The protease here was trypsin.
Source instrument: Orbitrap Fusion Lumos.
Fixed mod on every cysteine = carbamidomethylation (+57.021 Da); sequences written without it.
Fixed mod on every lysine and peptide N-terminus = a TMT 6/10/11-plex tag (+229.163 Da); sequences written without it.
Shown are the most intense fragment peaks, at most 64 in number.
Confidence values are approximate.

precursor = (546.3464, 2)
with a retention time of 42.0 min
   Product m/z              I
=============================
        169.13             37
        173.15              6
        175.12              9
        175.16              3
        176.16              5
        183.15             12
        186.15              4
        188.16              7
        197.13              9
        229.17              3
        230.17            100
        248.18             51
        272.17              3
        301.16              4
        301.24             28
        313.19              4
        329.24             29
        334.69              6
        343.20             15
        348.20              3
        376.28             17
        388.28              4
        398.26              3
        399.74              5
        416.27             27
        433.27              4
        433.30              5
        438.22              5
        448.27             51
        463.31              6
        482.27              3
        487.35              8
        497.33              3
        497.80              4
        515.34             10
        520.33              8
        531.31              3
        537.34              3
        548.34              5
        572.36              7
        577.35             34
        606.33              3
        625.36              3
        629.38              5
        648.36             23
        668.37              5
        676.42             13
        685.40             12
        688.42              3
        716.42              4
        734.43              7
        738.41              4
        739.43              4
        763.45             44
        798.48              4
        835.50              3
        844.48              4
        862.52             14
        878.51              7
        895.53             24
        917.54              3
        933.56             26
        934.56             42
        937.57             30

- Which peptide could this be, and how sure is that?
  VSVGGSK
Assignment confidence: 0.99

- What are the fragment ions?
  230.17  cleaved tag
763.45  y6
577.35  y4
329.24  b1
301.24  a1
416.27  b2
376.28  y1
676.42  y5
515.34  b3
520.33  y3
487.35  a3
572.36  b4
463.31  y2
629.38  b5
716.42  b6
388.28  a2
537.34  parent-H2O²⁺
688.42  a6
398.26  b2-H2O
497.33  b3-H2O